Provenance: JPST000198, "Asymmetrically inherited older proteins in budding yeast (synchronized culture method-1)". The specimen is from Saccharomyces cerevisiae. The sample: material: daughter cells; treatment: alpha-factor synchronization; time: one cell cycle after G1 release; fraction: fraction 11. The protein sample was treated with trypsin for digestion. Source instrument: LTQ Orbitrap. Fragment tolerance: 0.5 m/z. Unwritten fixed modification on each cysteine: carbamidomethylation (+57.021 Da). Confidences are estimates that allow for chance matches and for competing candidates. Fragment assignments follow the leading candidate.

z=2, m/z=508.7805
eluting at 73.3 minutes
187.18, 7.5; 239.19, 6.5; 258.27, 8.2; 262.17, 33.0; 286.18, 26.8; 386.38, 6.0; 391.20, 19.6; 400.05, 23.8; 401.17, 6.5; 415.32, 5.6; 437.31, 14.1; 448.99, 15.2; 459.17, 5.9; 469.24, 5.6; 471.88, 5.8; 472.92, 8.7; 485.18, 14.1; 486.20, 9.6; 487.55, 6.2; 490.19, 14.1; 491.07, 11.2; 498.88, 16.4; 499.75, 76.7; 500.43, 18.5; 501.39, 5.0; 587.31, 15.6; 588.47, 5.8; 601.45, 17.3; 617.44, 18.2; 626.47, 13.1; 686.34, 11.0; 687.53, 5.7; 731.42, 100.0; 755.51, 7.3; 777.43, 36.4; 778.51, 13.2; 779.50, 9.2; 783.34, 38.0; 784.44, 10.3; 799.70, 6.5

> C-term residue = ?
R, arginine.

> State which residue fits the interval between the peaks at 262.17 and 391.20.
A residue mass of 129.04, that of glutamate (E), matches the observed gap of 129.03.

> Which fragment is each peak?
y6 731.42
p-H2O++ 499.75
y2 262.17
b2 286.18
y3 391.20
y5 617.44
b5 626.47
a2 258.27
b6 755.51
y7++ 459.17

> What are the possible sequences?
VWNIIESR (near certain)